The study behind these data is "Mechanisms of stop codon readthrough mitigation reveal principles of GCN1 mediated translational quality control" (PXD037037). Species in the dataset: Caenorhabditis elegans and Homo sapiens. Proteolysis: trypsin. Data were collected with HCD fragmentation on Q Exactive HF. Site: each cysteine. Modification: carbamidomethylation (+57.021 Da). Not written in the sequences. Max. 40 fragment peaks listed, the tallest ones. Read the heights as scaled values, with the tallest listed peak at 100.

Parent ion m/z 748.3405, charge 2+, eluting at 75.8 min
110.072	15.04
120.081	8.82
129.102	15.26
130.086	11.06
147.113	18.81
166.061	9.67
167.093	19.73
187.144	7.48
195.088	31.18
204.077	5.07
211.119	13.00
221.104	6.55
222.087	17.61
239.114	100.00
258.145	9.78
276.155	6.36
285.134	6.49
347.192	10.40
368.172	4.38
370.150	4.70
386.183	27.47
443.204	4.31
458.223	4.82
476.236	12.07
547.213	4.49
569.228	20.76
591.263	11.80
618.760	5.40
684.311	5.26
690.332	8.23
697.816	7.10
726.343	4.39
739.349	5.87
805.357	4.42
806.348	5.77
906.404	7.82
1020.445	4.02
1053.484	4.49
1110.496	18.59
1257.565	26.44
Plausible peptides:
* THFGFTDVDEAEK 0.99
Modifications: none
Precursor error: +2.5 ppm
Explained intensity: 72%
Protein: 2-methoxy-6-polyprenyl-1,4-benzoquinol methylase, mitochondrial (coq-5, P34666)
Protein positions: 41-53
Observed mass: 1494.666 Da
Assignments: 147.11 y(1), 276.16 y(2), 347.19 y(3), 476.24 y(4), 591.26 y(5), 690.33 y(6), 805.36 y(7), 906.40 y(8), 1053.48 y(9), 1110.50 y(10), 1257.57 y(11), 697.82 y(12)++, 239.11 b(2), 386.18 b(3), 443.20 b(4), 806.35 b(7), 1020.45 b(9), 129.10 y(1)-H2O, 130.09 y(1)-NH3, 258.15 y(2)-H2O, 458.22 y(4)-H2O, 221.10 b(2)-H2O, 368.17 b(3)-H2O, 211.12 a(2), 285.13 HF internal, 110.07 imm H, 120.08 imm F